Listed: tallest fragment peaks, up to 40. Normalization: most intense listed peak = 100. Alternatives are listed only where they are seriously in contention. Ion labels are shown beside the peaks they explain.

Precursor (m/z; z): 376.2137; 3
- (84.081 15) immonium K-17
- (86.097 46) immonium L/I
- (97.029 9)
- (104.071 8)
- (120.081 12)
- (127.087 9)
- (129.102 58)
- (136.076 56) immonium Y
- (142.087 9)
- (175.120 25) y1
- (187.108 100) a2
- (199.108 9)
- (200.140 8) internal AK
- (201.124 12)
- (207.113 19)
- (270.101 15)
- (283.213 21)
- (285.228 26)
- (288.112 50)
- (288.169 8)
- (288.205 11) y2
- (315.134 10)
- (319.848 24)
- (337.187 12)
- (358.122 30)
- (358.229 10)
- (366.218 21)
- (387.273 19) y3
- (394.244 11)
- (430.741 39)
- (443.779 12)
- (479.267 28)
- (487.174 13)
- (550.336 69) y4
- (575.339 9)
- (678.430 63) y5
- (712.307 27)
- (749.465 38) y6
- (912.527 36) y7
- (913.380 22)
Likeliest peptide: DVYAKYVLR
Assignment confidence: confident
Modified residues: none
Formula: C53H83N13O14
Calculated mass: 1125.6182 Da
Mass error: +0.9 ppm
Explained intensity: 48%
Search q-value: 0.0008
Taxon: Homo sapiens

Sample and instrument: Organism(s): Homo sapiens. Recorded for this sample: extract: MHC class I immunoprecipitated peptides. Take into account that no protease digestion was applied to these peptides. MS instrument: orbitrap.